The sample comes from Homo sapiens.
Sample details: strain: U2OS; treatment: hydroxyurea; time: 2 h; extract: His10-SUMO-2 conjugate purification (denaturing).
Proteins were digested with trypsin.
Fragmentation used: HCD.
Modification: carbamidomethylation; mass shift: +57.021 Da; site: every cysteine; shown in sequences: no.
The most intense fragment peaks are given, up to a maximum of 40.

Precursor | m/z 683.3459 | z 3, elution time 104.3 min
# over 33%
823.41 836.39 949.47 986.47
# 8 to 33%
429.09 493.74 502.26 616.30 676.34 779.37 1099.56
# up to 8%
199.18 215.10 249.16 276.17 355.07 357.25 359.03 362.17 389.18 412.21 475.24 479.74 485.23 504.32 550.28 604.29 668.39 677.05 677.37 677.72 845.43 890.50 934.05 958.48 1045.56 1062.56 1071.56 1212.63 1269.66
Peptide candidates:
#1 ARVDSFFYILGYNPETR - 99%
PTMs: none | Elemental formula: C95H138N24O27 | Calculated monoisotopic mass: 2047.0163 Da | Bonds covered: 9 of 16 | Source protein: Arginine-glutamic acid dipeptide repeats protein (RERE, Q9P2R6) | Protein positions: 261-277 | Protein's organism: Homo sapiens
Annotation: 215.10 -> int(VD); 276.17 -> y2; 412.21 -> b7++; 475.24 -> y8++; 485.23 -> y4-NH3; 493.74 -> b8++; 502.26 -> y4; 550.28 -> b9++; 616.30 -> y5; 676.34 -> b6; 779.37 -> y6; 823.41 -> b7; 836.39 -> y7; 949.47 -> y8; 958.48 -> a8; 986.47 -> b8; 1062.56 -> y9; 1071.56 -> a9; 1099.56 -> b9; 1212.63 -> b10; 1269.66 -> b11